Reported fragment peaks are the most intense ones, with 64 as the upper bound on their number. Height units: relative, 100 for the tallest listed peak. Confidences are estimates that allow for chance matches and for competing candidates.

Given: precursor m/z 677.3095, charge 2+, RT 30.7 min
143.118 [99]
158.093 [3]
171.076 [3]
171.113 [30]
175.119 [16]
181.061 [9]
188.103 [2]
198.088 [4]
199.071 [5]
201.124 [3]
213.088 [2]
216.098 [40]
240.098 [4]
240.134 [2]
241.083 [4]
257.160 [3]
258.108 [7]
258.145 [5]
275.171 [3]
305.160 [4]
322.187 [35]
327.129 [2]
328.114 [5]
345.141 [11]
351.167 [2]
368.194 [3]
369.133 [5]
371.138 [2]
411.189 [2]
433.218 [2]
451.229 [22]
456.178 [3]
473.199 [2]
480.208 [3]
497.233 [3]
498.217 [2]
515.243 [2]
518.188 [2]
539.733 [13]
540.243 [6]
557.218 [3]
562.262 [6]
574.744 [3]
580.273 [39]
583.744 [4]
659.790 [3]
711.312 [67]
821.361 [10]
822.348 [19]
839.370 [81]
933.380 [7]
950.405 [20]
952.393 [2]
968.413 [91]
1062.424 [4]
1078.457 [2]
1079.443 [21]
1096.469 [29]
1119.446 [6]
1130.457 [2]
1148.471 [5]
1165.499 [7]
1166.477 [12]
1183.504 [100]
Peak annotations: y1 at 175.119; y2 at 322.187; y3 at 451.229; y4 at 580.273; y5 at 711.312; y6 at 839.370; y7 at 968.413; y8 at 1096.469; y9 at 1183.504; b2 at 171.113; b3 at 258.145; b5 at 515.243; y1-NH3 at 158.093; y2-NH3 at 305.160; y3-H2O at 433.218; y4-H2O at 562.262; y6-H2O at 821.361; y6-NH3 at 822.348; y7-H2O at 950.405; y8-H2O at 1078.457; y8-NH3 at 1079.443; y8-H2O^2+ at 539.733; y9-H2O at 1165.499; y9-NH3 at 1166.477; y9-NH3^2+ at 583.744; b3-H2O at 240.134; b4-H2O at 368.194; b5-H2O at 497.233; b5-NH3 at 498.217; a2 at 143.118; int SQ-CO at 188.103; int SQ-H2O at 198.088; int IS at 201.124; int SQ at 216.098; int QE-H2O at 240.098; int QE at 258.108; int SQE-H2O at 327.129; int SQE at 345.141; int SQEQ at 473.199; int EQMQ[Deamidated] at 518.188
Peptide matches:
* GISQEQMQ[Deamidated]EFR 0.99
Mods: deamidation on Q8
Chemical formula: C56H88N16O21S
Monoisotopic mass: 1352.6031 Da
Matched intensity: 90%
Bonds covered: 9 of 10
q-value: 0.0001
Taxon: Homo sapiens
Precursor neutral mass: 1352.604 Da

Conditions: Taxon: Homo sapiens. Recorded for this sample: material: laser-microdissected glomeruli (FFPE kidney biopsy). Peptides were generated by digestion with trypsin.